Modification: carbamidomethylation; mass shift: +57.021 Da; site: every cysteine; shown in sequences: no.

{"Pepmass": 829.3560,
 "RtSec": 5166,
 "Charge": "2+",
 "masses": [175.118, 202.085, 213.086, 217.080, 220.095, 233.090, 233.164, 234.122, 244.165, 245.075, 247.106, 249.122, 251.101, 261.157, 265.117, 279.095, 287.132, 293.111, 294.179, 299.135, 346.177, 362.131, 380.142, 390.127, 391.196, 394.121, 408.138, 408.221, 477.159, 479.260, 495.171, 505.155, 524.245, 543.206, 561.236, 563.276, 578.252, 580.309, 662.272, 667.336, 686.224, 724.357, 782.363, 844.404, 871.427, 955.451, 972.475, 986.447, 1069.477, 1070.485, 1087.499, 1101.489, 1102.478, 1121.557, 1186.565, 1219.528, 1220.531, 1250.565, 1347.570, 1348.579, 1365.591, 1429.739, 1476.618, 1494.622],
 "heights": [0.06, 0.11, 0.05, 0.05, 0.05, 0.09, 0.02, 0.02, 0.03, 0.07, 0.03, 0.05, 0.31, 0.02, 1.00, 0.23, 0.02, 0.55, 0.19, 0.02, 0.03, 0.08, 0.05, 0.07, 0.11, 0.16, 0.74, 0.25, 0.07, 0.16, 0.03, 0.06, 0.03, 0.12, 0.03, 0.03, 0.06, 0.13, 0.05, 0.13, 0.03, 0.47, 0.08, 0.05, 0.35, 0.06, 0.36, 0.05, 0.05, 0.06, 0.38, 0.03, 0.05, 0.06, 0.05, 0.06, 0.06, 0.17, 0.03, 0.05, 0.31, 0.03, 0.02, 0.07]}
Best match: YEDYDTFGSTANFK
ID confidence: firm, 99%
Elemental formula: C75H100N16O27
Share of listed intensity explained: 79%
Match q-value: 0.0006
Neutral mass: 1656.697 Da
Residues whose order the peaks leave open: F13-K14
Peaks accounted for: 265.117 a2; 408.138 b3; 293.111 b2; 724.357 y7; 1087.499 y10; 972.475 y9; 871.427 y8; 251.101 int(DY-CO); 1365.591 y12; 408.221 y3; 279.095 int(DY); 294.179 y2; 1250.565 y11; 479.260 y4; 394.121 int(DYD); 667.336 y6; 580.309 y5; 391.196 y3-NH3; 1494.622 y13; 245.075 int(ED); 390.127 b3-H2O; 955.451 y9-NH3; 217.080 int(DT); 380.142 a3; 249.122 int(TF); 495.171 int(DYDT); 563.276 y5-NH3; 1347.570 y12-H2O; 686.224 b5; 1476.618 y13-H2O; 287.132 int(TAN)

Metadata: The proteins had been digested by trypsin. MS/MS acquired on Q Exactive.